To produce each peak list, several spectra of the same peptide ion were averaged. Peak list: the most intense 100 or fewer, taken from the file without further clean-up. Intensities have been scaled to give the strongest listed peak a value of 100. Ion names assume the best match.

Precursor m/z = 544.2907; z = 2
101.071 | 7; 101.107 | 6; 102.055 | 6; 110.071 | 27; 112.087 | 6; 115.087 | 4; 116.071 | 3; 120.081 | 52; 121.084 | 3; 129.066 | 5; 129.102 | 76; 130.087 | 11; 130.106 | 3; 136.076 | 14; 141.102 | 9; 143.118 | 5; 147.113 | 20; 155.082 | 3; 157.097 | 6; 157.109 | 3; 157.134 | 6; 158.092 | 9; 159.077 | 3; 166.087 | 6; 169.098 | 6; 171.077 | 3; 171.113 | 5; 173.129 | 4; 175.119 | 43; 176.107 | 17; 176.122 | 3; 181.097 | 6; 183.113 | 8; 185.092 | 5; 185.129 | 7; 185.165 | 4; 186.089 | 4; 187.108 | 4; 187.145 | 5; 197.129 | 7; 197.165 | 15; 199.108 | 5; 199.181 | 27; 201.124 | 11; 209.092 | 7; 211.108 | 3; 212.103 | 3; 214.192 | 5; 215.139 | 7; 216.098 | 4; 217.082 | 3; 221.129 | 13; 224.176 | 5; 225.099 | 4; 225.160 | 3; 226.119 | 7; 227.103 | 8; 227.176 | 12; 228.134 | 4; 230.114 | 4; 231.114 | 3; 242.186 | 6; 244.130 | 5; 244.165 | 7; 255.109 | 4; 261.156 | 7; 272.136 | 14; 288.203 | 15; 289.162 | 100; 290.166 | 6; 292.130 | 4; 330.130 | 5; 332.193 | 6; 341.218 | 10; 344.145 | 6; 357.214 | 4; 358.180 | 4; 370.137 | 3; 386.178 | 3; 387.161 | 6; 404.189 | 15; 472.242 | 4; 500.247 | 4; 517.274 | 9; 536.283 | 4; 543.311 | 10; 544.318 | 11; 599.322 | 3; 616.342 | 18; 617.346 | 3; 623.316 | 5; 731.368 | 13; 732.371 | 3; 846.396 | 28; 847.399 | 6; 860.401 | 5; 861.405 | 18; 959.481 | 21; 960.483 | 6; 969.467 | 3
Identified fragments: 175.119 is y1, 289.162 is y2, 404.189 is y3, 517.274 is y4, 616.342 is y5, 731.368 is y6, 846.396 is y7, 959.481 is y8, 242.186 is b2, 357.214 is b3, 472.242 is b4, 157.109 is y1-H2O, 158.092 is y1-NH3, 272.136 is y2-NH3, 386.178 is y3-H2O, 387.161 is y3-NH3, 500.247 is y4-NH3, 224.176 is b2-H2O, 225.160 is b2-NH3, 101.107 is a1, 214.192 is a2, 330.130 is internal DDV, 344.145 is internal LDD, 112.087 is R-NH3 immonium, 176.122 is y1 isotope, 290.166 is y2 isotope, 617.346 is y5 isotope, 732.371 is y6 isotope, 847.399 is y7 isotope, 960.483 is y8 isotope
Best candidate: KLDDVLN(deam)NR
Confidence in the match: highly likely, 95%
Other candidates: none found
Modifications: deamidation on N7
Formula: C45H78N14O17
Calculated monoisotopic mass: 1086.5669 Da
Species: Escherichia coli
Residues the ladder does not order: none

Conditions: The origin of the sample is Escherichia coli. The data were collected using HCD fragmentation.